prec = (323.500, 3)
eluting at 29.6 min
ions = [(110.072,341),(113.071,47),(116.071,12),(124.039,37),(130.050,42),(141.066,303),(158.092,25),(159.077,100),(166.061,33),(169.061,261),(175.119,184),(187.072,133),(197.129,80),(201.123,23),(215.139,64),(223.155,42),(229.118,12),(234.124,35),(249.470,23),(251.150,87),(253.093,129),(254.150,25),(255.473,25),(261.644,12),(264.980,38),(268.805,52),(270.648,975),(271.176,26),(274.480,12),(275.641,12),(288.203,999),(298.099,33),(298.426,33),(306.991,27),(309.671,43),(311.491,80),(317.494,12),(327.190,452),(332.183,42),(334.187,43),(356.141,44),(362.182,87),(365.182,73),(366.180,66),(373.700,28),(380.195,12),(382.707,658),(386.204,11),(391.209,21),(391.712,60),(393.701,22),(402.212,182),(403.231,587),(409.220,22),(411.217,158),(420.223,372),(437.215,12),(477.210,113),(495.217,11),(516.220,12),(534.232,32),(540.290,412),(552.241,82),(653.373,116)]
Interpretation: EGELHDLR
Chance of being right: 99%
PTMs: none; Bond coverage: 7 of 7; From protein: Prelamin-A/C (LMNA, P02545); Residues: 159-166; Order taken from the database: none
Peak assignments:
| m/z | ion |
|---|---|
| 110.072 | immonium H |
| 158.092 | y_1-NH3 |
| 159.077 | a_2 |
| 169.061 | b_2-H2O |
| 175.119 | y_1 |
| 187.072 | b_2 |
| 201.123 | DL-CO internal |
| 223.155 | LH-CO internal |
| 229.118 | DL internal |
| 251.150 | LH internal |
| 253.093 | HD internal |
| 261.644 | y_4-H2O 2+ |
| 270.648 | y_4 2+ |
| 271.176 | y_2-NH3 |
| 288.203 | y_2 |
| 317.494 | p-H2O 3+ |
| 327.190 | y_5 2+ |
| 362.182 | ELH-H2O internal |
| 366.180 | LHD internal |
| 380.195 | ELH internal |
| 382.707 | y_6-H2O 2+ |
| 386.204 | y_3-NH3 |
| 391.712 | y_6 2+ |
| 403.231 | y_3 |
| 411.217 | y_7-H2O 2+ |
| 420.223 | y_7 2+ |
| 437.215 | GELH internal |
| 495.217 | ELHD internal |
| 540.290 | y_4 |
| 653.373 | y_5 |

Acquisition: The sample was sourced from Homo sapiens. Precursors were fragmented using HCD.